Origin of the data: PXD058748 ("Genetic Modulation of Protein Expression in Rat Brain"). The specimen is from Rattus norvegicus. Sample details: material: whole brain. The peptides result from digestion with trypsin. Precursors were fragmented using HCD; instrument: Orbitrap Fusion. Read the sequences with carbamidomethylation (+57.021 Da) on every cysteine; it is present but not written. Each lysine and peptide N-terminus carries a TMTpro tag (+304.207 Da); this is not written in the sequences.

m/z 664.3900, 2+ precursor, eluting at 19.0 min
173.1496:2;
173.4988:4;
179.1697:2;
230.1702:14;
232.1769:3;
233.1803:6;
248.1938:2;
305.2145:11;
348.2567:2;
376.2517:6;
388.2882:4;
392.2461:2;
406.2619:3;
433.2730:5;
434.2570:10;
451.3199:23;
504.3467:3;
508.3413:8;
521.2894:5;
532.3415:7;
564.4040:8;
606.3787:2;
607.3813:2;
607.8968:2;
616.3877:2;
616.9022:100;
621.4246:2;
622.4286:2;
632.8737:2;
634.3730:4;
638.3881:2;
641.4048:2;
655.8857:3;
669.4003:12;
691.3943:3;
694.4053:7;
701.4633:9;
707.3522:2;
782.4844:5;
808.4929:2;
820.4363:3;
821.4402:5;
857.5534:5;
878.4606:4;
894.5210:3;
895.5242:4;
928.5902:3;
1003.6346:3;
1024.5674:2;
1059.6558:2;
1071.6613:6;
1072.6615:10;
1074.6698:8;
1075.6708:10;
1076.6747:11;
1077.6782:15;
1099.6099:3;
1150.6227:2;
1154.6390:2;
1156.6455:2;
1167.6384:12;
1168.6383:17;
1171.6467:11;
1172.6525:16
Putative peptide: ESIGEGK 99%
Modifications: only the fixed ones; Monoisotopic mass: 1326.7640 Da; Bond coverage: 6 of 6; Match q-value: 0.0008; Measured neutral mass: 1326.765 Da; Residues whose order the peaks leave open: none
Annotated peaks: y_1 at 451.3199, y_2 at 508.3413, y_4 at 694.4053, y_6 at 894.5210, b_1 at 434.2570, b_2 at 521.2894, b_3 at 634.3730, b_4 at 691.3943, b_5 at 820.4363, a_1 at 406.2619, a_3 at 606.3787, intact tag at 305.2145